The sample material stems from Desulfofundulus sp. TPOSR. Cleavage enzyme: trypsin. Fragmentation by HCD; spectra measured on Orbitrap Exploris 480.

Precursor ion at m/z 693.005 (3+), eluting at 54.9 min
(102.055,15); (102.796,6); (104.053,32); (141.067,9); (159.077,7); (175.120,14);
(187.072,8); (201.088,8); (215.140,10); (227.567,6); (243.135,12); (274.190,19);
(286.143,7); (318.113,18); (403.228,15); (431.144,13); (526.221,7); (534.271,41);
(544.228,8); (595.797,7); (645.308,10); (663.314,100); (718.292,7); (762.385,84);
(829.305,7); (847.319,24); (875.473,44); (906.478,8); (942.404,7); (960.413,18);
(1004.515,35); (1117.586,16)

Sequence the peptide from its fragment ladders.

Converting the precursor at m/z 693.005 (3+) to neutral mass gives 2075.993 Da.

y series, read from the C-terminus, beginning at water plus a proton (19.018):
y1 175.120: +156.102 = R
y2 274.190: +99.070 = V
y3 403.228: +129.038 = E
y4 534.271: +131.043 = M
y5 663.314: +129.043 = E
y6 762.385: +99.071 = V
y7 875.473: +113.088 = L/I
y8 1004.515: +129.042 = E
y9 1117.586: +113.071 = L/I
What is left from the last y ion to MH+: 959.41 = a gap, left open

Take a proton (1.007) as the start and read the b series from the N-terminus:
b? 187.072: +186.065 = possibly W, or A + D, or E + G
b? 318.113: +131.041 = M
b? 847.319: +529.206 = a gap, left open
b? 960.413: +113.094 = L/I

Result: <gap 186.065>M<gap 529.206>LLELVEMEVR, incomplete where a mass is shown. L stands for leucine or isoleucine, which have the same mass.

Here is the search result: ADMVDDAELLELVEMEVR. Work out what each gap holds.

186.065: AD, 186.064 by calculation
529.206: VDDAE, 529.202 by calculation
Its calculated mass is 2075.976 Da, and the precursor gives 2075.993.

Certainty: high, 99%
Ions assigned: immonium E = 102.055, immonium M = 104.053, a2 = 159.077, y1 = 175.120, b2 = 187.072, int. AE = 201.088, int. EL-28 = 215.140, int. EL = 243.135, y2 = 274.190, b3 = 318.113, y3 = 403.228, int. DDAE = 431.144, y4 = 534.271, y5-18 = 645.308, y5 = 663.314, y6 = 762.385, b8-18 = 829.305, b8 = 847.319, y7 = 875.473, b9-18 = 942.404, b9 = 960.413, y8 = 1004.515, y9 = 1117.586